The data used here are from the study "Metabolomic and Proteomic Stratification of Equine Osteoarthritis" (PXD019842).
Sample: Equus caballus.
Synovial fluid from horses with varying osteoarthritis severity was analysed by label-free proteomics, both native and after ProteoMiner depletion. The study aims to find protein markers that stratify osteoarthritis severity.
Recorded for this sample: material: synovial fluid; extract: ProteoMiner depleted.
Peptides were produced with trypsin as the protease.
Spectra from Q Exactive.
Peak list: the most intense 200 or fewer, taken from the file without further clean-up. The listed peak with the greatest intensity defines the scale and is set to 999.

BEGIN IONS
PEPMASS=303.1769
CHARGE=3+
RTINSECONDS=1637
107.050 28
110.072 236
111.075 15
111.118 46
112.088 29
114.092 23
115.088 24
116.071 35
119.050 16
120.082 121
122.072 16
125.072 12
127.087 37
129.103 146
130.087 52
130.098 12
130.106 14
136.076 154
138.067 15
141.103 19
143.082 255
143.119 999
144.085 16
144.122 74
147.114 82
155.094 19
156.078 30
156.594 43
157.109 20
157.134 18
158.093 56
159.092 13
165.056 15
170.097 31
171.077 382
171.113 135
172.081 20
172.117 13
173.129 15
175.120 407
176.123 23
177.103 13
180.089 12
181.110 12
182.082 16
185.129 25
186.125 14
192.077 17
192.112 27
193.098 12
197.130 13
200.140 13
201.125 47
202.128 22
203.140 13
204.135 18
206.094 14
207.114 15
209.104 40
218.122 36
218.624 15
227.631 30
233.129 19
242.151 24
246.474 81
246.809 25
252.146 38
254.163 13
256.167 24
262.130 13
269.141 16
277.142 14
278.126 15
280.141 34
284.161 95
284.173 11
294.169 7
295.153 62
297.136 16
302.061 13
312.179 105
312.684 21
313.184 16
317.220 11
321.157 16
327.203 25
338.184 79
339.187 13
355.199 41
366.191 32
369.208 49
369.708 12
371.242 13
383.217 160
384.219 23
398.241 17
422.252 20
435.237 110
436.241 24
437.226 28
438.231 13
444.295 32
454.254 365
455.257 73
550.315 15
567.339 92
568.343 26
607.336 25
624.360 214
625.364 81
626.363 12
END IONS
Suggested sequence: GLP(ox)GLAAHR
Chance of being right: 90%
Calculated monoisotopic mass: 906.5035 Da
Backbone bonds with an ion: 7 of 8
Precursor neutral mass: 906.509 Da
Order not fixed by the main ion series: G1-L2
Identified fragments:
imm. H 110.07
imm. H isotope 111.08
imm. R-NH3 112.09
int. AA-CO 115.09
int. AA 143.08
a2 143.12
int. AA isotope 144.09
a2 isotope 144.12
y2^2 156.59
y1-H2O 157.11
int. LA-CO 157.13
y1-NH3 158.09
int. P(ox)G 171.08
b2 171.11
int. P(ox)G isotope 172.08
b2 isotope 172.12
y1 175.12
y1 isotope 176.12
int. AH-CO 181.11
int. LA 185.13
y3^2 192.11
int. AH 209.10
y4^2 227.63
int. GLA 242.15
y7^3 246.47
y7^3 isotope 246.81
a3 256.17
int. AAH 280.14
b3 284.16
y5^2 284.17
y2-H2O 294.17
y2-NH3 295.15
y2 312.18
y2 isotope 313.18
int. P(ox)GLA 355.20
y3-NH3 366.19
y7^2 369.21
y7^2 isotope 369.71
y3 383.22
y3 isotope 384.22
y4-H2O 436.24
y4-NH3 437.23
y4-NH3 isotope 438.23
y4 454.25
y4 isotope 455.26
y5-NH3 550.32
y5 567.34
y5 isotope 568.34
y6-NH3 607.34
y6 624.36
y6 isotope 625.36
y6 2nd isotope 626.36